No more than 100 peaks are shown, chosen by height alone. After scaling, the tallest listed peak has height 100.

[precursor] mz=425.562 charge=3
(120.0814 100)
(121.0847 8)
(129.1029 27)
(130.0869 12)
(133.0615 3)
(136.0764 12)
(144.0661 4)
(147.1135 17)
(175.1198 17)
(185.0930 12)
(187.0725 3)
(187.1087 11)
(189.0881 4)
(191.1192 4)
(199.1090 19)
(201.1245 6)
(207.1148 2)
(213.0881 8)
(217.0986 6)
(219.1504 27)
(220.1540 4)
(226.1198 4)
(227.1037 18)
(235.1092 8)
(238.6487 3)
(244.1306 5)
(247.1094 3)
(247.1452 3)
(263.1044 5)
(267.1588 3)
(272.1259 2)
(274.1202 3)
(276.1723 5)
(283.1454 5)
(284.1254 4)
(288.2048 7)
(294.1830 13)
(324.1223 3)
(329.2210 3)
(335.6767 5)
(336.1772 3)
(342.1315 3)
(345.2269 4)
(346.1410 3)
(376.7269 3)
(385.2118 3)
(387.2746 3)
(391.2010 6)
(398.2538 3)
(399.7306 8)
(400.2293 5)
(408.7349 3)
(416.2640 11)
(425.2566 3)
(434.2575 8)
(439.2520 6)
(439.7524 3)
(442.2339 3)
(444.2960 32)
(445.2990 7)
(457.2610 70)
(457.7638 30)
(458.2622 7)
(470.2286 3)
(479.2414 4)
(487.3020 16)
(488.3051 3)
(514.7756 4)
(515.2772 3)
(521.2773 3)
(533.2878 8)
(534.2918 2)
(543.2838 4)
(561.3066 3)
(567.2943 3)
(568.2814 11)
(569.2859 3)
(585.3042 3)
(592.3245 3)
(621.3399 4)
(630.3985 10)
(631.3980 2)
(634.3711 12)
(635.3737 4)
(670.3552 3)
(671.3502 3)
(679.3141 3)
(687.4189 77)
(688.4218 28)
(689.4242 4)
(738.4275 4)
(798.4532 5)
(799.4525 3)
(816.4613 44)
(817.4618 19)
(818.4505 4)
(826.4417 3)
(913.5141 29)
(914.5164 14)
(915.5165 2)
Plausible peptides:
  VFDPEGK[Carboxymethyl]GVLR | moderate
Precursor neutral mass: 1273.664 Da
What each peak is:
120.0814: imm. F
121.0847: imm. F 13C
175.1198: y1
185.0930: int DP-CO
187.0725: int EG
199.1090: int PE-CO
213.0881: int DP
219.1504: a2
220.1540: a2 13C
227.1037: int PE
235.1092: int FD-CO
244.1306: int GK[Carboxymethyl]
247.1452: b2
263.1044: int FD
284.1254: int PEG
288.2048: y2
324.1223: int DPE-H2O
342.1315: int DPE
387.2746: y3
399.7306: y7-H2O++
400.2293: y7-H2O++ 13C
408.7349: y7++
444.2960: y4
445.2990: y4 13C
457.2610: y8++
457.7638: y8++ 13C
458.2622: y8++ 13C2
470.2286: int PEGK[Carboxymethyl]
514.7756: y9++
515.2772: y9++ 13C
630.3985: y5
631.3980: y5 13C
687.4189: y6
688.4218: y6 13C
689.4242: y6 13C2
798.4532: y7-H2O
799.4525: y7-H2O 13C
816.4613: y7
817.4618: y7 13C
913.5141: y8
914.5164: y8 13C
915.5165: y8 13C2

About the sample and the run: Taxonomy: Sus scrofa. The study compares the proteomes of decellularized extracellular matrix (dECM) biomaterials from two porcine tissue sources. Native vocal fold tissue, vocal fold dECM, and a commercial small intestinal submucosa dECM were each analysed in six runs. Sample details: material: vocal fold; treatment: decellularized. Digestion was done with trypsin. Measurements were performed with Orbitrap Fusion as the instrument.